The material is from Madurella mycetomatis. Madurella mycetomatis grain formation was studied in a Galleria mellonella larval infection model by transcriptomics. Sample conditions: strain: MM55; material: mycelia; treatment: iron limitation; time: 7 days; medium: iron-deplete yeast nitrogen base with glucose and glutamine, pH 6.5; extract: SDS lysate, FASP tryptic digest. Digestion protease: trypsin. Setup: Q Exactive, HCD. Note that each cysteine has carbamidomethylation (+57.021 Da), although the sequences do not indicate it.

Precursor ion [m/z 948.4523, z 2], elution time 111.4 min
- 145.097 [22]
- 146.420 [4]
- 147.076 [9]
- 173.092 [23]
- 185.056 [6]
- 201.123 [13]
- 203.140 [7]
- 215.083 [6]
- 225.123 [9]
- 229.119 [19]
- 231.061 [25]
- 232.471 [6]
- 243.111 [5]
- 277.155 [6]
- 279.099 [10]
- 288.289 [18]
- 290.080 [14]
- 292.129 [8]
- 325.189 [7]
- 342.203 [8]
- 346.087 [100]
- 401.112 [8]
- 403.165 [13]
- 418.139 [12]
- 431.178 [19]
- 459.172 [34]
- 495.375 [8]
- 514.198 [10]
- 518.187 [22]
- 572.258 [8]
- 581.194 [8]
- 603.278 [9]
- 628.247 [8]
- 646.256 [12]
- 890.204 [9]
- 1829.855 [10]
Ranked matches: {"DDDLLYQCEIDLVTAL": 0.80}
Labelled peaks: 203.140 [y2] | 231.061 [b2] | 342.203 [DLL internal] | 346.087 [b3] | 403.165 [CEI internal] | 418.139 [QCE internal] | 431.178 [a4] | 459.172 [b4] | 572.258 [b5]